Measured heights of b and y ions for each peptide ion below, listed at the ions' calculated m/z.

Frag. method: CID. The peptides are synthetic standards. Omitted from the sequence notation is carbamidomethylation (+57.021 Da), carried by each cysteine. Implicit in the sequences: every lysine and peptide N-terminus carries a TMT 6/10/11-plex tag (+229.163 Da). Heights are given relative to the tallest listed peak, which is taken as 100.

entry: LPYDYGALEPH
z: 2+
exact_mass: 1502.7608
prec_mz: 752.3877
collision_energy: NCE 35
mz_values: [253.13,343.25,382.17,495.26,566.29,603.37,623.31,718.40,786.38,881.46,938.48,1009.52,1122.60,1161.52,1251.65,1348.70]
intensity_values: [18,8,2,1,1,2,2,29,15,3,4,17,15,13,100,1]
ann: ["y2","b1","y3","y4","y5","b3","y6","b4","y7","b5","b6","b7","b8","y10","b9","b10"]

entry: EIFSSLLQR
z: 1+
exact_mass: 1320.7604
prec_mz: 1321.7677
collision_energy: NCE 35
mz_values: [472.30,529.35,616.38,619.37,703.41,706.40,793.43,850.48,906.51,963.56,1019.60,1147.66]
intensity_values: [11,3,3,20,3,20,37,6,63,84,90,100]
ann: ["b2","y4","y5","b3","y6","b4","b5","y7","b6","y8","b7","b8"]

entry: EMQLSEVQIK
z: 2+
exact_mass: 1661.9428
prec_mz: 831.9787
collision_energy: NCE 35
mz_values: [359.21,376.28,489.36,490.25,617.42,618.31,716.49,731.40,845.53,932.56,947.47,1045.65,1046.54,1173.70,1174.60,1287.68,1304.74]
intensity_values: [39,75,53,41,61,100,61,67,19,93,82,41,71,29,74,40,40]
ann: ["b1","y1","y2","b2","y3","b3","y4","b4","y5","y6","b6","y7","b7","y8","b8","b9","y9"]

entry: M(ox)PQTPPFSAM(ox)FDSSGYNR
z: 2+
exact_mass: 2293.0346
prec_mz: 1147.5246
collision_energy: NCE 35
mz_values: [377.21,683.31,703.36,796.35,959.43,1591.68,1611.74,1917.84]
intensity_values: [25,100,25,12,12,62,25,25]
ann: ["b1","y6","b4","y14(2+)","y17(2+)","y14","b12","y17"]

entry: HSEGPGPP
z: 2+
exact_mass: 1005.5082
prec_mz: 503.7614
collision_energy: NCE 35
mz_values: [213.12,270.14,320.67,367.23,369.19,397.70,424.22,446.23,454.26,553.26,583.30,640.29,737.38,794.40,891.45]
intensity_values: [52,6,2,38,5,70,27,100,11,9,32,51,5,84,1]
ann: ["y2","y3","b4(2+)","b1","b5(2+)","b6(2+)","y5","b7(2+)","b2","y6","b3","y7","b5","b6","b7"]

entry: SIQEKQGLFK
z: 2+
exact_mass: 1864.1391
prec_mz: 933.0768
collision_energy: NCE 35
mz_values: [317.20,376.28,411.26,430.29,522.83,523.34,558.34,586.86,589.89,615.37,636.43,654.41,671.91,687.39,693.45,718.44,745.44,774.98,821.51,1044.65,1172.70,1178.77,1229.73,1307.81,1342.81,1435.87,1489.88,1548.95]
intensity_values: [17,90,2,28,10,82,38,22,63,8,20,9,44,90,90,49,46,99,39,69,62,98,16,34,69,52,100,16]
ann: ["b1","y1","y5(2+)","b2","b5(2+)","y2","b3","b6(2+)","y6(2+)","b7(2+)","y3","y7(2+)","b8(2+)","b4","y4","y8(2+)","b9(2+)","y9(2+)","y5","b5","b6","y6","b7","y7","b8","y8","b9","y9"]

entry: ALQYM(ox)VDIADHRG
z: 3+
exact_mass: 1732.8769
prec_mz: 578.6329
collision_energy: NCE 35
mz_values: [185.10,334.68,369.20,392.19,414.29,441.73,484.23,515.24,542.35,555.26,596.77,668.35,705.41,751.88,783.37,852.45,882.44,951.52,1066.54]
intensity_values: [12,12,82,18,18,18,47,29,100,100,6,29,65,12,82,41,35,12,35]
ann: ["y3(2+)","y6(2+)","y3","y7(2+)","b2","y8(2+)","y4","y9(2+)","b3","y5","y10(2+)","y6","b4","b11(2+)","y7","b5","y8","b6","b7"]

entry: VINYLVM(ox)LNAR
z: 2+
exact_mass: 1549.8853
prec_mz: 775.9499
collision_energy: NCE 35
mz_values: [329.24,556.37,719.43,832.51,931.58,1109.58,1222.66]
intensity_values: [100,50,50,50,100,50,100]
ann: ["b1","b3","b4","b5","b6","y9","y10"]

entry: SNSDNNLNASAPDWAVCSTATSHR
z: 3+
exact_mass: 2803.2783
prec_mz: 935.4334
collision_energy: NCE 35
mz_values: [312.18,317.20,399.21,431.25,460.21,500.26,509.74,518.28,545.26,633.30,638.30,672.34,695.81,744.34,759.37,779.86,858.89,861.39,915.91,919.41,972.46,974.47,1018.47,1029.48,1086.50,1088.52,1089.51,1144.01,1159.55,1244.55,1246.59,1275.59,1317.62,1390.62,1487.67,1529.70,1558.71,1645.74,1715.78,1716.78,1786.82,1830.82,1885.89]
intensity_values: [2,2,16,15,4,16,4,8,13,23,29,19,2,73,31,32,12,41,15,72,6,42,45,6,1,23,39,4,28,4,25,12,100,6,98,19,9,9,6,7,4,3,3]
ann: ["y2","b1","y3","b2","y8(2+)","y4","y9(2+)","b3","y10(2+)","b4","y11(2+)","y6","y12(2+)","y13(2+)","y7","y14(2+)","y16(2+)","b6","y17(2+)","y8","y18(2+)","b7","y9","y19(2+)","y20(2+)","b8","y10","y21(2+)","b9","y23(2+)","b10","y11","b11","y12","y13","b13","y14","y15","b14","y16","b15","y17","b16"]

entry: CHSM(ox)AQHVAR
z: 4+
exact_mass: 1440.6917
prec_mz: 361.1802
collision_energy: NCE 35
mz_values: [173.12,175.12,241.65,246.16,264.13,305.67,307.65,341.19,345.22,351.51,366.50,390.20,399.52,414.71,416.69,423.20,458.23,480.72,482.28,527.26,549.24]
intensity_values: [2,2,4,18,3,2,3,59,100,17,2,3,5,3,3,1,6,6,3,3,13]
ann: ["y3(2+)","y1","y4(2+)","y2","b2(2+)","y5(2+)","b3(2+)","y6(2+)","y3","y9(3+)","b7(3+)","b1","b8(3+)","y7(2+)","b5(2+)","b9(3+)","y8(2+)","b6(2+)","y4","b2","b7(2+)"]